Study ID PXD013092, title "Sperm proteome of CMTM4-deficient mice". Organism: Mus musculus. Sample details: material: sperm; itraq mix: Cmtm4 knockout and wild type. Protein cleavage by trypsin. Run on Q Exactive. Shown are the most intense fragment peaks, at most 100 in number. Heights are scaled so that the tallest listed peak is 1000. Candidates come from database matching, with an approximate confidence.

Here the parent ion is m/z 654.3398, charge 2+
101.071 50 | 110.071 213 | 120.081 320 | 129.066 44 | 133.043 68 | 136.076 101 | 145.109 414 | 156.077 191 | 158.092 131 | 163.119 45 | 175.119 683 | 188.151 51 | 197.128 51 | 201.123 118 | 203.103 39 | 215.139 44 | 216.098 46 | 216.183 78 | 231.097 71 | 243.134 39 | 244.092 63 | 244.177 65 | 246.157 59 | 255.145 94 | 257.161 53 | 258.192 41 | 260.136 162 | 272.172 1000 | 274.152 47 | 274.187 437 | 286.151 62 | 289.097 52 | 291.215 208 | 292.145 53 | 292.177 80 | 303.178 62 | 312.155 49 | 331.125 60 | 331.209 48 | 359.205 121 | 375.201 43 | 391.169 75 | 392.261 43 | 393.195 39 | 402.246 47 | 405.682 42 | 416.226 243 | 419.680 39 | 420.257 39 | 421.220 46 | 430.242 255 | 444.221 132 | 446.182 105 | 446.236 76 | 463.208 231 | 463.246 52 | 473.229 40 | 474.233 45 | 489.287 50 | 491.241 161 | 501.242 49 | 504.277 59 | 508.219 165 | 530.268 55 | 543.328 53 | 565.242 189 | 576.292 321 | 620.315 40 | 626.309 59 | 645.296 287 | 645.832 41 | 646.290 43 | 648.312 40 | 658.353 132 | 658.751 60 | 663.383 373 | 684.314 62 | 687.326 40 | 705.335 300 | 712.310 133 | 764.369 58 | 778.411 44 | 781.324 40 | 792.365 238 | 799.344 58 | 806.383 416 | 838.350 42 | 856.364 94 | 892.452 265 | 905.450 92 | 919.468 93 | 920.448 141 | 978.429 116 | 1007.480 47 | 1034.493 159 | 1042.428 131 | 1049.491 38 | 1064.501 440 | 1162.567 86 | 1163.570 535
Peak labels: imm(F) 120.081, tag ion 145.109, y1-17 158.092, y1 175.119, a1 216.183, b1 244.177, y2-17 257.161, y2 274.187, b3 416.226, b4 530.268, b5 645.296, parent-17^2+ 645.832, y5 663.383, a6 764.369, y6 778.411, b6 792.365, y7 892.452, b7 905.450, y8 1007.480, b8 1034.493, y9 1064.501
Peptide: (itraq4)-VGDNDFLEVR
Reliability: 99%
Close rivals: -
Intensity explained: 35%; Cleavages seen: 9 of 9; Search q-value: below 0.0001; Stretches of unproven order: none